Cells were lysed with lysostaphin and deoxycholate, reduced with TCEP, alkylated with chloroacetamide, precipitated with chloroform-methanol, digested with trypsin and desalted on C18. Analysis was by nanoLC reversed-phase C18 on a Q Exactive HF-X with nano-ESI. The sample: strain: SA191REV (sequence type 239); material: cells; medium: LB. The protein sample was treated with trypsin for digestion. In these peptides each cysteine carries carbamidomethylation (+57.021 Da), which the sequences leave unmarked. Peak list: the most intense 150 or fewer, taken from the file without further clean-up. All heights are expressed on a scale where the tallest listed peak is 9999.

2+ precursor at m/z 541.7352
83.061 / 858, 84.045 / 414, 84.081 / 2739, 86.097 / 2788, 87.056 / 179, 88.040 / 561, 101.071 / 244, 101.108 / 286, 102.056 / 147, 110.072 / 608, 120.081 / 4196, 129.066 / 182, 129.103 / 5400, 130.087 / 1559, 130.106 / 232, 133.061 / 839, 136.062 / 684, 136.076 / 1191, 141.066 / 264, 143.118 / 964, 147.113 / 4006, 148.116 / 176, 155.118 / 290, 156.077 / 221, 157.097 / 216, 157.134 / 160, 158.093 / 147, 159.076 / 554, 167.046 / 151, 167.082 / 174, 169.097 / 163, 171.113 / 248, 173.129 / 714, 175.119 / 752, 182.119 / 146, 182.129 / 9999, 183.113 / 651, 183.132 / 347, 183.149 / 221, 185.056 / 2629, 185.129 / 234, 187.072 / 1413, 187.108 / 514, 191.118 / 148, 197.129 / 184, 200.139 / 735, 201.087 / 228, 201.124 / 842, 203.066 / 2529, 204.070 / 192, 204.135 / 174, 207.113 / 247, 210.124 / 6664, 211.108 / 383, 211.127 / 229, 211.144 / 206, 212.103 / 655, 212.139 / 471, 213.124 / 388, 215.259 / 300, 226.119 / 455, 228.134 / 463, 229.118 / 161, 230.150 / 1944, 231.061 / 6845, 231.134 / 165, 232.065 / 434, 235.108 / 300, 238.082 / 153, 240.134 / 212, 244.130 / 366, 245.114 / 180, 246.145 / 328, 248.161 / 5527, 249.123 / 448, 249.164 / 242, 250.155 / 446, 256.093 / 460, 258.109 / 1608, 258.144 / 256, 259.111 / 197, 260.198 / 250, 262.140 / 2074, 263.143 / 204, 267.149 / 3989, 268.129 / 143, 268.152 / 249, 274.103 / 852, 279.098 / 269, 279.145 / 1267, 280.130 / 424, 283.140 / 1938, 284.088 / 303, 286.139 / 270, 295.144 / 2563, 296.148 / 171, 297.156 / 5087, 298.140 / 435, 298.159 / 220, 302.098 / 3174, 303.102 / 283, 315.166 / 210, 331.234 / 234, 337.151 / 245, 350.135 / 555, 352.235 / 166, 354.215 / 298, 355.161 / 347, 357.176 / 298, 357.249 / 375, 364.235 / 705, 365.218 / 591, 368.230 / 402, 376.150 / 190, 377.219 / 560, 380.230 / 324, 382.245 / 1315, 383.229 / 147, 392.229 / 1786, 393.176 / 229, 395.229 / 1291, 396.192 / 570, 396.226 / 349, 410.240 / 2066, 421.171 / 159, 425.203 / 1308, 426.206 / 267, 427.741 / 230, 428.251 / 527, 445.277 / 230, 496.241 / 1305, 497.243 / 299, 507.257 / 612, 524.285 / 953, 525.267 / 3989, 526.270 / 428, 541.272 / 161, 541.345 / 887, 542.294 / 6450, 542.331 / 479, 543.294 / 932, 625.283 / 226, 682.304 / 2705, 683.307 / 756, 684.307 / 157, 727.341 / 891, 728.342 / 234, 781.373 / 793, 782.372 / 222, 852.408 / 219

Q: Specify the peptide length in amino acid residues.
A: It contains 10 residues.

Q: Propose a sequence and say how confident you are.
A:
1) DDAVGEAYDK | 0.99

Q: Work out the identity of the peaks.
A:
immonium E-H2O: 84.045
immonium K-NH3: 84.081
a1: 88.040
immonium K: 101.108
immonium E: 102.056
y1-H2O: 129.103
y1-NH3: 130.087
y1-H2O isotope: 130.106
immonium Y: 136.076
y1: 147.113
y1 isotope: 148.116
a2: 203.066
a2 isotope: 204.070
internal AVG: 228.134
b2: 231.061
b2 isotope: 232.065
y2-H2O: 244.130
y2-NH3: 245.114
internal GEA: 258.109
internal GEA isotope: 259.111
y2: 262.140
y2 isotope: 263.143
a3: 274.103
b3-H2O: 284.088
internal DAV: 286.139
b3: 302.098
b3 isotope: 303.102
internal AYD: 350.135
internal AVGE: 357.176
internal GEAY: 421.171
y3: 425.203
y3 isotope: 426.206
y4: 496.241
y4 isotope: 497.243
y5: 625.283
y6: 682.304
y6 isotope: 683.307
y6 2nd isotope: 684.307
y7: 781.373
y7 isotope: 782.372
y8: 852.408

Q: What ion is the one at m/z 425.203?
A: Ion: y3. m/z: 425.203. Corresponds to the last 3 residues (YDK), charge 1+.

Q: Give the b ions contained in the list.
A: b2 and b3.

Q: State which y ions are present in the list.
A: y1, y2, y3, y4, y5, y6, y7 and y8.